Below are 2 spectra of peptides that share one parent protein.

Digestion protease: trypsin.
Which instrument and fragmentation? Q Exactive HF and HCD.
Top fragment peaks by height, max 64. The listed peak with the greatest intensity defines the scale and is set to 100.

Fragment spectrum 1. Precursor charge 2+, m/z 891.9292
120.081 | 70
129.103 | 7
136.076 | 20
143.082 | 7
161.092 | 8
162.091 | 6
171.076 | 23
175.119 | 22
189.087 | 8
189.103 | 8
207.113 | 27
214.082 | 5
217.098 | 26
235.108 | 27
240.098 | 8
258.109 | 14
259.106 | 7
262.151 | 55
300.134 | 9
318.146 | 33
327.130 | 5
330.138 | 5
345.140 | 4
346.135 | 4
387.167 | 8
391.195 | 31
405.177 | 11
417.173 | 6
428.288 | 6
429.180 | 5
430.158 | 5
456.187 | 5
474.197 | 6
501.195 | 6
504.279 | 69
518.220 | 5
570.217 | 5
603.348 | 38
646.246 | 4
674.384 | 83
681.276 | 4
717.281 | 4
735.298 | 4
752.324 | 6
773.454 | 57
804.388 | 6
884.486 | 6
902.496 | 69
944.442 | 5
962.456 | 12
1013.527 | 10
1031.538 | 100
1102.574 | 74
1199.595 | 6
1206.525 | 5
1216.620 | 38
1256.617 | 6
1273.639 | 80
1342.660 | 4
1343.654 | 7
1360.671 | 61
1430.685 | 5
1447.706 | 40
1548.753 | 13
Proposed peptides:
- FSTSSGNAEEVAVLESR 0.99
Annotation:
175.119  y1+
262.151  y2+
391.195  y3+
504.279  y4+
603.348  y5+
674.384  y6+
773.454  y7+
902.496  y8+
1031.538  y9+
1102.574  y10+
1216.620  y11+
1273.639  y12+
1360.671  y13+
1447.706  y14+
1548.753  y15+
235.108  b2+
752.324  b8+
884.486  y8-H2O+
1013.527  y9-H2O+
1199.595  y11-NH3+
1256.617  y12-NH3+
1342.660  y13-H2O+
1343.654  y13-NH3+
1430.685  y14-NH3+
217.098  b2-H2O+
318.146  b3-H2O+
405.177  b4-H2O+
735.298  b8-NH3+
207.113  a2+
161.092  int(ST-CO)
171.076  int(ST-H2O)
189.087  int(ST)
259.106  int(SGN)
346.135  int(SSGN)
120.081  immonium F

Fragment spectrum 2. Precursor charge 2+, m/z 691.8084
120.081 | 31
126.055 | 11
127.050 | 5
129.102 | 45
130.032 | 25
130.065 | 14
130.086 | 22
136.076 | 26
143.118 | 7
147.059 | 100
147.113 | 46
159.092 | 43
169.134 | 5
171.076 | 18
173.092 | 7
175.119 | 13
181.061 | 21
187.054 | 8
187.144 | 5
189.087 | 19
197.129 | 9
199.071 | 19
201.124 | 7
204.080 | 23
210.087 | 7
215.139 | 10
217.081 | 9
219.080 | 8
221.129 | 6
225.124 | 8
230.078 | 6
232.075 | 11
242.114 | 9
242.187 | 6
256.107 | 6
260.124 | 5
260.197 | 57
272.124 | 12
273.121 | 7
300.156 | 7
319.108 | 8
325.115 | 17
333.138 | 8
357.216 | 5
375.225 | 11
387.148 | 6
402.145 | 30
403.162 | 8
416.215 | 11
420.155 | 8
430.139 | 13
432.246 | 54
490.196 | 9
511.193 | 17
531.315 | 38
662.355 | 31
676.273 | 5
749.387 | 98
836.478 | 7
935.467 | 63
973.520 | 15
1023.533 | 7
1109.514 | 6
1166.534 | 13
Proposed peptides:
- ESGC[+71.0371]WSMVGDLK 0.90
Annotation:
147.113  y1+
260.197  y2+
375.225  y3+
432.246  y4+
531.315  y5+
662.355  y6+
749.387  y7+
935.467  y8+
1109.514  y9+
1166.534  y10+
217.081  b2+
129.102  y1-H2O+
130.086  y1-NH3+
242.187  y2-H2O+
357.216  y3-H2O+
199.071  b2-H2O+
430.139  b4-H2O+
189.087  a2+
204.080  int(GC[+71.0371]-CO)
219.080  int(SM)
232.075  int(GC[+71.0371])
272.124  int(VGD)
319.108  int(SGC[+71.0371])
403.162  int(MVGD)
159.092  immonium W

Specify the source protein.
Meprin A subunit (MEP1A, A0A8V0XT72).

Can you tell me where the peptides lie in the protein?
ESGCWSMVGDLK (132-143), FSTSSGNAEEVAVLESR (324-340).

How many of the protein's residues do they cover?
Residues covered: 29; residues in the protein: 716; coverage: 4%.